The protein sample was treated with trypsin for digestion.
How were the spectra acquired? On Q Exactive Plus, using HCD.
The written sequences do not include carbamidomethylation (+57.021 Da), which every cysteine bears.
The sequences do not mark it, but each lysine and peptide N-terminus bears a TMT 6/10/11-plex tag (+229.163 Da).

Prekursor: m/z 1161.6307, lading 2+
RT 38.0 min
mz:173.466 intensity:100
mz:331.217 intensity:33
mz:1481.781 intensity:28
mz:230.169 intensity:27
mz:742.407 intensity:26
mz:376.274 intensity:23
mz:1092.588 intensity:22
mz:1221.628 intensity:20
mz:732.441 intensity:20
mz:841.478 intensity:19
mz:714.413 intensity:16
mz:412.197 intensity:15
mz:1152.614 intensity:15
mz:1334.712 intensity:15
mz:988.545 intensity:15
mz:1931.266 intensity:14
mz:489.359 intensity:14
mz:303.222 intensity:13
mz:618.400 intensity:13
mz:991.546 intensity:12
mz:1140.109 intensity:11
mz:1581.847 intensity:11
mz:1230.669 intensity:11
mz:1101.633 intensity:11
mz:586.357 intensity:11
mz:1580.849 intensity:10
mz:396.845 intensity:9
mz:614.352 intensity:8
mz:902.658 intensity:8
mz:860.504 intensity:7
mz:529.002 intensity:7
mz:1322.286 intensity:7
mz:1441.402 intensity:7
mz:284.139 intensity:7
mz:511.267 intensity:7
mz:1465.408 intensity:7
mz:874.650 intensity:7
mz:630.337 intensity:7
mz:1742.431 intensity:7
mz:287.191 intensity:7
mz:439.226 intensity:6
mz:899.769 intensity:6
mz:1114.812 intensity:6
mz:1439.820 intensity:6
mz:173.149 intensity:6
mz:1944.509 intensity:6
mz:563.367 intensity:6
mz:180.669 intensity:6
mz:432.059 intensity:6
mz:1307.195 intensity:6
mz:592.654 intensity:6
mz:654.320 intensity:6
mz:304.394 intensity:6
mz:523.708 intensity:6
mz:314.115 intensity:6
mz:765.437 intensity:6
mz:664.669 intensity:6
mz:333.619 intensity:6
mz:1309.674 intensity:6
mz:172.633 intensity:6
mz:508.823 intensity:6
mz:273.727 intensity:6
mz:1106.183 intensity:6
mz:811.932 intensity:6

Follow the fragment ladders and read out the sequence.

The precursor appears at m/z 1161.6307 with charge 2+; its neutral mass is 2321.247 Da.

y series, C-terminal residue first, counted from water plus a proton (19.018):
y1 376.274: +357.256 = K(+229.16)
y2 489.359: +113.085 = L/I
y3 618.400: +129.041 = E
y4 732.441: +114.041 = N
y5 860.504: +128.063 = Q
y6 991.546: +131.042 = M
y7 1092.588: +101.042 = T
y8 1221.628: +129.040 = E
y9 1334.712: +113.084 = L/I
y10 1481.781: +147.069 = F
y11 1580.849: +99.068 = V
Final y -> MH+: 741.41 = an unresolved gap

Take a proton (1.007) as the start and read the b series from the N-terminus:
b1 331.217: +330.210 = T with the terminal +229.16
b3 614.352: +283.135 = perhaps P + W (order unknown)
b4 742.407: +128.055 = Q
b5 841.478: +99.071 = V
b6 988.545: +147.067 = F
b7 1101.633: +113.088 = L/I
b8 1230.669: +129.036 = E

Together the steps give T<gap 283.135>QVFLETMQNELK, with each open stretch written as its mass. I and L are not distinguished.

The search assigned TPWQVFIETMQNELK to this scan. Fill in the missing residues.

- PW: calculated 283.132, observed 283.135
The whole peptide comes to 2321.250 Da, against 2321.247 measured.

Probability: 99%
Annotation: 230.169: intact tag; 284.139: int(PW); 303.222: a1+; 331.217: b1+; 376.274: y1+; 412.197: int(PWQ); 489.359: y2+; 511.267: int(PWQV); 586.357: a3+; 614.352: b3+; 618.400: y3+; 714.413: a4+; 732.441: y4+; 742.407: b4+; 841.478: b5+; 860.504: y5+; 988.545: b6+; 991.546: y6+; 1092.588: y7+; 1101.633: b7+; 1152.614: p-H2O++; 1221.628: y8+; 1230.669: b8+; 1334.712: y9+; 1481.781: y10+; 1580.849: y11+; 1581.847: y11+ 13C